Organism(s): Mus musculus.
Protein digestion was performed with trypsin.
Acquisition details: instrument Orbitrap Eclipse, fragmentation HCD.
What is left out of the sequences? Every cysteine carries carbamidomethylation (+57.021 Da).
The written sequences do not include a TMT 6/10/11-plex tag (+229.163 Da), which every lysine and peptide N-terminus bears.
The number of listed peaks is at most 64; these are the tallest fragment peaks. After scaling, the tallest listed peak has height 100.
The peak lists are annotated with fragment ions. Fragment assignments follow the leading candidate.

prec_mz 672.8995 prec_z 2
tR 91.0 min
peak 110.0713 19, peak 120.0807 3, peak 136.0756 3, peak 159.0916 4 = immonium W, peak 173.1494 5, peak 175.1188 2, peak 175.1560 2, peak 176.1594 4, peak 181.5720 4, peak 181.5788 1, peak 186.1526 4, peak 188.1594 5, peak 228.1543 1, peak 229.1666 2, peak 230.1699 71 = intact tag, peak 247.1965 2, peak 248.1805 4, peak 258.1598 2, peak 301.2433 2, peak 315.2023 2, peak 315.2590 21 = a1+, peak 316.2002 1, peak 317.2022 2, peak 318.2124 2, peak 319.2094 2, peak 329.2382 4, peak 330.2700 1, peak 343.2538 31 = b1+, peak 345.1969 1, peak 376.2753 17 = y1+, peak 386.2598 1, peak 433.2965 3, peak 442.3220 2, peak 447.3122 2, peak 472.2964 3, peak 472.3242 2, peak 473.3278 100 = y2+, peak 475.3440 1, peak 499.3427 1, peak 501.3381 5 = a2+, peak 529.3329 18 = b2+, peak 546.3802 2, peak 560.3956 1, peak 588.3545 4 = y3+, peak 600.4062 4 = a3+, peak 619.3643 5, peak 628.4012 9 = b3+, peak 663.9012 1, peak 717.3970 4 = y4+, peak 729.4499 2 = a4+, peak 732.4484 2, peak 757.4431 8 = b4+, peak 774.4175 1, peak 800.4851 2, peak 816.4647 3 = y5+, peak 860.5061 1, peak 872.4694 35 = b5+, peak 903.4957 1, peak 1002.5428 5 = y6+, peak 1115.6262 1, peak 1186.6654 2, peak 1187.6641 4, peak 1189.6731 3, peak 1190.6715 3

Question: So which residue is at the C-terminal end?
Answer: It is lysine (K).

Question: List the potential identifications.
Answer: LWVEDPK, secure

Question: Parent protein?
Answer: Serine/threonine-protein kinase WNK3 (Wnk3, Q80XP9), residues 429 to 435 (not unique: other genes encoding it, 1).

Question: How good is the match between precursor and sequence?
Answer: The mass error is -0.8 ppm, as the calculated m/z is 672.9000.